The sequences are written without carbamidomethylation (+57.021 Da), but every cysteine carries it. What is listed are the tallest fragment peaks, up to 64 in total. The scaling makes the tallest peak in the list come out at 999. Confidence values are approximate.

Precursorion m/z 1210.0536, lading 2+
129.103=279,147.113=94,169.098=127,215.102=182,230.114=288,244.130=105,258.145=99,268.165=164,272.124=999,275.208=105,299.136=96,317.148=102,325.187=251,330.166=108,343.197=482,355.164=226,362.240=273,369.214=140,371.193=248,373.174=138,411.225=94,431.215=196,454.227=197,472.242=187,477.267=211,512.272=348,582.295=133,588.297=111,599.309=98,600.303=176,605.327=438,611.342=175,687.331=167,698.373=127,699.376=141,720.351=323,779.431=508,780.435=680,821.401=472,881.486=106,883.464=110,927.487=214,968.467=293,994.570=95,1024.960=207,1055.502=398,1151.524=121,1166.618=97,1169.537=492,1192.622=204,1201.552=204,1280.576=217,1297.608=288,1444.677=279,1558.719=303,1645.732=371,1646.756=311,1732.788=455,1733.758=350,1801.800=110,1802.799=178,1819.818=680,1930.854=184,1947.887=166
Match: VDGVTQSSSNFQNSFTDQDSKK - 99%
Modified residues: none | Molecular formula: C100H155N29O41 | Matched intensity: 69% | Bond coverage: 20 of 21 | Neutral mass: 2418.093 Da | Stretches of unproven order: V1-D2
Annotated peaks: 129.103 = y1-H2O, 147.113 = y1, 215.102 = b2, 230.114 = internal TQ, 244.130 = a3, 258.145 = internal GVT, 272.124 = b3, 275.208 = y2, 299.136 = internal TQS-H2O, 317.148 = internal TQS, 343.197 = a4, 362.240 = y3, 371.193 = b4, 373.174 = internal DGVT, 454.227 = b5-H2O, 472.242 = b5, 477.267 = y4, 582.295 = b6-H2O, 588.297 = y5-NH3, 600.303 = b6, 605.327 = y5, 687.331 = b7, 720.351 = y6, 821.401 = y7, 968.467 = y8, 1024.960 = y18++, 1055.502 = y9, 1151.524 = y10-H2O, 1169.537 = y10, 1201.552 = parent-NH3++, 1280.576 = y11-NH3, 1297.608 = y11, 1444.677 = y12, 1558.719 = y13, 1645.732 = y14, 1732.788 = y15, 1801.800 = y16-H2O, 1802.799 = y16-NH3, 1819.818 = y16, 1930.854 = y17-NH3, 1947.887 = y17

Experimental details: Digestion enzyme: trypsin. Data were collected on LTQ Orbitrap Elite.